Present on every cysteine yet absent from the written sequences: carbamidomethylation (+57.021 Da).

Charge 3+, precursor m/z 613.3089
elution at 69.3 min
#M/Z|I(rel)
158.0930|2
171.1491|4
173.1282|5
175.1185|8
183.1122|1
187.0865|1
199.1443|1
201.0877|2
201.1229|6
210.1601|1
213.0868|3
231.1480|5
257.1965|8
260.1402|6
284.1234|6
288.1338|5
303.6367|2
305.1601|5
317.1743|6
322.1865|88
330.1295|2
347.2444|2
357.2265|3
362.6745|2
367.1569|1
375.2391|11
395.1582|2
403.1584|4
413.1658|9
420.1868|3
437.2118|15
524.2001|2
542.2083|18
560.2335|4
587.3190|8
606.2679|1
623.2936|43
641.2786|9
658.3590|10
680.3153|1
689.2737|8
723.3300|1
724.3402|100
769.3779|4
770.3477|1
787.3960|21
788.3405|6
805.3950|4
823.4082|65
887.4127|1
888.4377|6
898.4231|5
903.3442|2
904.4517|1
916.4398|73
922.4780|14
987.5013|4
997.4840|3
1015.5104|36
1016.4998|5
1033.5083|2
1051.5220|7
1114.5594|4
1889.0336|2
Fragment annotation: 175.1185 y1 | 322.1865 y2 | 437.2118 y3 | 623.2936 y4 | 724.3402 y5 | 362.6745 y5++ | 823.4082 y6 | 922.4780 y7 | 1051.5220 y8 | 375.2391 b3 | 587.3190 b5 | 658.3590 b6 | 787.3960 b7 | 916.4398 b8 | 1015.5104 b9 | 158.0930 y1-NH3 | 305.1601 y2-NH3 | 420.1868 y3-NH3 | 606.2679 y4-NH3 | 303.6367 y4-NH3++ | 805.3950 y6-H2O | 1033.5083 y8-H2O | 723.3300 y12-H2O++ | 210.1601 b2-H2O | 357.2265 b3-H2O | 898.4231 b8-H2O | 347.2444 a3 | 171.1491 internal VV-CO | 173.1282 internal VT-CO | 183.1122 internal VT-H2O | 199.1443 internal VV | 201.0877 internal AE | 201.1229 internal VT | 213.0868 internal PD | 260.1402 internal TW-CO | 284.1234 internal PDA | 288.1338 internal TW | 330.1295 internal AEE | 403.1584 internal TWD | 413.1658 internal PDAE | 542.2083 internal PDAEE | 641.2786 internal PDAEEV
Putative peptide: KVFPDAEEVVTWDFR (0.99)
Formula: C86H124N20O25 | Mass error: +0.1 ppm | Backbone bonds with an ion: 11 of 14 | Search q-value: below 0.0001 | Source protein: Methyltransferase (SMACR_07006, A0A8S8ZRQ7) | Location: 138-152 | Taxon: Sordaria macrospora | Measured neutral mass: 1836.905 Da | Order not fixed by the main ion series: K1-F3, P4-D5

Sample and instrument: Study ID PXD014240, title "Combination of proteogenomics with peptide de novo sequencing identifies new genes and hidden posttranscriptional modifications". The material is from Sordaria macrospora. Sample conditions: strain: R19027 (wild type); genotype: wild type; genome: PRJNA391581; material: mycelium; time: 7 days; medium: BMM liquid medium; method: trypsin digestion, pH 8. Proteolysis: trypsin.